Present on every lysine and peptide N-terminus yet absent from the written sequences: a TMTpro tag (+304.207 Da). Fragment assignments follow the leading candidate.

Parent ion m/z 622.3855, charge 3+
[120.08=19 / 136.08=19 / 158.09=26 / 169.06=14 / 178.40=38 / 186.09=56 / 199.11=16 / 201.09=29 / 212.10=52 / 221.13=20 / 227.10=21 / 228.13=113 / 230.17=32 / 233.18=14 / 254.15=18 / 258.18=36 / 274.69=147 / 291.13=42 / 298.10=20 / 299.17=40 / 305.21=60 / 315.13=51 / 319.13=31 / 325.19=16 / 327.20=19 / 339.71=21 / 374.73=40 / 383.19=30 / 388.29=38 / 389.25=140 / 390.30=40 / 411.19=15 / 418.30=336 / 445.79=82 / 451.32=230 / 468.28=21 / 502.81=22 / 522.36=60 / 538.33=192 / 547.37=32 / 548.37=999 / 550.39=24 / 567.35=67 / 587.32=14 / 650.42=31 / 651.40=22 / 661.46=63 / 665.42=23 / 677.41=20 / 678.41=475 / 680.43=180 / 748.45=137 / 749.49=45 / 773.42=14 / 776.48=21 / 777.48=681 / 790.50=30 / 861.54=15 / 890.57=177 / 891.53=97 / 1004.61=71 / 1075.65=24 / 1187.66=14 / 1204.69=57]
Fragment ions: 451.32 [y1], 548.37 [y2], 274.69 [y2^2], 661.46 [y3], 790.50 [y4], 861.54 [y5], 418.30 [b1], 678.41 [b3], 777.48 [b4], 890.57 [b5], 1004.61 [b6], 1075.65 [b7], 1204.69 [b8], 1187.66 [b8-NH3], 390.30 [a1], 650.42 [a3], 749.49 [a4], 158.09 [internal NA-CO], 186.09 [internal NA], 201.09 [internal AE], 228.13 [internal LN], 299.17 [internal LNA], 315.13 [internal NAE], 327.20 [internal VLN], 587.32 [internal PYVLN], 136.08 [imm. Y], 305.21 [tag ion]
Proposed peptide: LPYVLNAEIPK
Match confidence: secure, 99%
Precursor mass error: +1.5 ppm; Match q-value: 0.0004; From protein: Probable tubulin--tyrosine ligase PBY1 (PBY1, P38254); Protein positions: 90-100; Taxon: Saccharomyces cerevisiae; Observed mass: 1864.135 Da

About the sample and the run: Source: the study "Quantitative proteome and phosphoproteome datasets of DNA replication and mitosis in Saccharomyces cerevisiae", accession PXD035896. The origin of the sample is Saccharomyces cerevisiae. Sample details: strain: W303; material: cells; genotype: wild type; medium: YEPD (yeast extract, peptone, glucose); method: TMT isobaric labelling. The protease here was trypsin. The data were collected using HCD fragmentation.